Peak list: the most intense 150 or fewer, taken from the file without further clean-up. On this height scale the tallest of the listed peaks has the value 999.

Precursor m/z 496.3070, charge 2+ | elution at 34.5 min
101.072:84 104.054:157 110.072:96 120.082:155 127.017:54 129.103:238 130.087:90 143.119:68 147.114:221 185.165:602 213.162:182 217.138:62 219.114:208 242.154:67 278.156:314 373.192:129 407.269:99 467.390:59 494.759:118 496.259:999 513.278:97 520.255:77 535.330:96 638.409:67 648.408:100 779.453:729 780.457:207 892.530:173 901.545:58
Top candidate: VIMLQFLK - 99%
Modified residues: none | Chemical formula: C48H82N10O10S | Calculated mass: 990.5936 Da | Matched intensity: 59% | Cleavages seen: 6 of 7 | From protein: Cob(I)alamin adenosyltransferase (DEACI_2583, A0A8S0WGI3) | Species: Acididesulfobacillus acetoxydans | Order taken from the database: F6-L7
Identified fragments: 101.072 (Imm-Q), 104.054 (Imm-M), 120.082 (Imm-F), 129.103 (y1-H2O), 130.087 (y1-NH3), 147.114 (y1), 185.165 (a2), 213.162 (b2), 242.154 (int LQ), 373.192 (int MLQ), 407.269 (y3), 535.330 (y4), 648.408 (y5), 779.453 (y6), 780.457 (y6 M+1), 892.530 (y7)

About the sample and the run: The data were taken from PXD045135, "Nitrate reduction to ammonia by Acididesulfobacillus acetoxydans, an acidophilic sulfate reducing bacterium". Sample from Acididesulfobacillus acetoxydans. Recorded for this sample: strain: DSM 29876; material: cells; medium: anoxic basal medium with glycerol and yeast extract; time: mid-exponential phase; treatment: nitrate as electron acceptor (20 mM nitrate). Protease for the digest: trypsin. Precursors were fragmented using HCD; instrument: Orbitrap Exploris 480.